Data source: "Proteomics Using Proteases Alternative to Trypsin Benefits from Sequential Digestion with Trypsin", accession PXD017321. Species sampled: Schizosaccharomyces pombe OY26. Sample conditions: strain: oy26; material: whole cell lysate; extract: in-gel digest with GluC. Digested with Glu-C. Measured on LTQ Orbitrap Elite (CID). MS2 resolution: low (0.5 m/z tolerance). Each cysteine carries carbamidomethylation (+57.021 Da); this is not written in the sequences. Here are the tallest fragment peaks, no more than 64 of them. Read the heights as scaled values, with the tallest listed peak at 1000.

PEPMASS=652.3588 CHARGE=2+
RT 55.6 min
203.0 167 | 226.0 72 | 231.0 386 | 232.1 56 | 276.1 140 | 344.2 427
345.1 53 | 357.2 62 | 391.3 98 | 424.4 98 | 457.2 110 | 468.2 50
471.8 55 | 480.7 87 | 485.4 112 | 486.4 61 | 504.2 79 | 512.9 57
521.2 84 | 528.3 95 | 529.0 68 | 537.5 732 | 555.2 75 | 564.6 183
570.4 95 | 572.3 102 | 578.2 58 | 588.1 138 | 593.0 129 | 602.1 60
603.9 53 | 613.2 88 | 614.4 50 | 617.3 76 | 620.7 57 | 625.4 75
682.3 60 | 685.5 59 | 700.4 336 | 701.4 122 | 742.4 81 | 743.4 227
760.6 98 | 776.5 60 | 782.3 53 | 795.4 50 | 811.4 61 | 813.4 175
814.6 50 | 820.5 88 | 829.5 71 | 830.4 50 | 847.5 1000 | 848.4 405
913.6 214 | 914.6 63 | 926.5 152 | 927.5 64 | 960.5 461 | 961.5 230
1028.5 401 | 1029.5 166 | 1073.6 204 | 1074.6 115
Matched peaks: 276.1 (y2 +KE), 391.3 (y3 +D), 504.2 (y4 +L), 847.5 (y7 +SQK), 424.4 (y7^2), 960.5 (y8 +L), 480.7 (y8^2), 1073.6 (y9 +L), 537.5 (y9^2), 231.0 (b2 +TE), 344.2 (b3 +L), 457.2 (b4 +L), 913.6 (b8), 1028.5 (b9 +D), 742.4 (y6-H2O), 743.4 (y6-NH3), 829.5 (y7-H2O), 528.3 (y9-H2O^2), 593.0 (y10-H2O^2), 203.0 (a2), 848.4 (y7 isotope), 914.6 (b8 isotope), 961.5 (y8 isotope), 1029.5 (b9 isotope), 1074.6 (y9 isotope)
Interpretation: TELLSQKLDKE
Est. probability: 0.99
Mods: none
Formula: C56H98N14O21
Intensity explained: 65%
Backbone bonds with an ion: 6 of 10
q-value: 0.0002
Protein: Aspartate aminotransferase, mitochondrial (SPBC725.01, O94320)
Observed mass: 1302.703 Da
Residues whose order the peaks leave open: T1-E2, S5-K7, K10-E11